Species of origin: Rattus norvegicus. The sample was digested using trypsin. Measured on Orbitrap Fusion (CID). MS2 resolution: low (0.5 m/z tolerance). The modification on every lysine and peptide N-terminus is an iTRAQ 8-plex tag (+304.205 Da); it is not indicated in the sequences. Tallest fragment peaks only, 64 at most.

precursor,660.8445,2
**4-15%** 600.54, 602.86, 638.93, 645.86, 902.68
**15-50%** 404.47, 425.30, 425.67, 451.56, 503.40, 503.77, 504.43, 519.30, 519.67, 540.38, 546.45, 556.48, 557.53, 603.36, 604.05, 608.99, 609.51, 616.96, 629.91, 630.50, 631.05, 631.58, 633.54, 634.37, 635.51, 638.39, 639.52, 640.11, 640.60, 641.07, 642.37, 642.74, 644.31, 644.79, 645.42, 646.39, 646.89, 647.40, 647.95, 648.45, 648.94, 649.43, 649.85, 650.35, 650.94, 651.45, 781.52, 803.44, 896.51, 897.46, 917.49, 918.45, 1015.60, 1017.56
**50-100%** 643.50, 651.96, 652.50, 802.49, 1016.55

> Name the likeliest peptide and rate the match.
VDFDDIHR (very likely)

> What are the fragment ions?
b1 404.47 | y3 425.30 | b2 519.30 | y4 540.38 | a3 or y5-NH3 638.39 | b3-H2O 648.45 | precursor-H2O++ 651.96 | b4 781.52 | y6 802.49 | y6 isotope 803.44 | b5 896.51 | b5 isotope 897.46 | y7 917.49 | y7 isotope 918.45

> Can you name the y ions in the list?
y3, y4, y6 and y7.

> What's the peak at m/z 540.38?
m/z 540.38 represents y4, namely the last 4 residues (DIHR), charge 1+.